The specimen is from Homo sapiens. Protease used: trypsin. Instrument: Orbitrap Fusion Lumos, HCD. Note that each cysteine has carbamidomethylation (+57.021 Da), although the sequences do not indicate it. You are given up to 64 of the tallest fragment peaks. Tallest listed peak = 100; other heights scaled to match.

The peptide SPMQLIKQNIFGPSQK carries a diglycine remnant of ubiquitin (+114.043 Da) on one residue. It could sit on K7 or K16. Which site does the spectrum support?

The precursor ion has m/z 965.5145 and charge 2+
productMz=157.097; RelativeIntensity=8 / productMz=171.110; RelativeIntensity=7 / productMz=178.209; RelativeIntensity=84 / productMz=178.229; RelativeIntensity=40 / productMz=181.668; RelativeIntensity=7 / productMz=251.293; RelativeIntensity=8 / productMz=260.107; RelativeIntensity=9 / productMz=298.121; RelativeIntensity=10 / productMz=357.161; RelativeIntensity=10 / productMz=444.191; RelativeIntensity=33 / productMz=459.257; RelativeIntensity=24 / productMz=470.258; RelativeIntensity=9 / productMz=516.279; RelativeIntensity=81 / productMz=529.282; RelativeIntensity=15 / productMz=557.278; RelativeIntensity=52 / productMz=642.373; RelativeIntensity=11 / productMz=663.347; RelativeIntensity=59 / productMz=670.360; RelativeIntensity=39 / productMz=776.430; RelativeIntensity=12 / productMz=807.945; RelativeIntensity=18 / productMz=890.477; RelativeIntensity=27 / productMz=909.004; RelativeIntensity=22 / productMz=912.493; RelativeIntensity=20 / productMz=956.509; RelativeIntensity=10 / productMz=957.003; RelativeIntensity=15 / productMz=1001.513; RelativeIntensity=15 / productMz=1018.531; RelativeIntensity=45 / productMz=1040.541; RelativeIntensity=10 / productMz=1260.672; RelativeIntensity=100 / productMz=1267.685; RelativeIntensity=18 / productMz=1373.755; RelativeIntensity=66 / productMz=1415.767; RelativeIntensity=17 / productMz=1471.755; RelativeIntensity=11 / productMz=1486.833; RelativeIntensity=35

SPMQLIK[GG]QNIFGPSQK, with K7 as the site. ion(s): y5 at 516.279, y6 at 663.347 and y9 at 1018.531 | fits: K7 | does not fit: K16.

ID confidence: 98%
Fragment ions: 459.257 [y4], 516.279 [y5], 663.347 [y6], 776.430 [y7], 890.477 [y8], 1018.531 [y9], 1260.672 [y10], 1373.755 [y11], 1486.833 [y12], 807.945 [y13²⁺], 444.191 [b4], 557.278 [b5], 670.360 [b6], 912.493 [b7], 1267.685 [b10], 1001.513 [y9-NH3], 298.121 [b3-H2O], 157.097 [a2], 529.282 [a5], 956.509 [precursor-H2O²⁺], 957.003 [precursor-NH3²⁺], 260.107 [internal-MQ], 357.161 [internal-PMQ]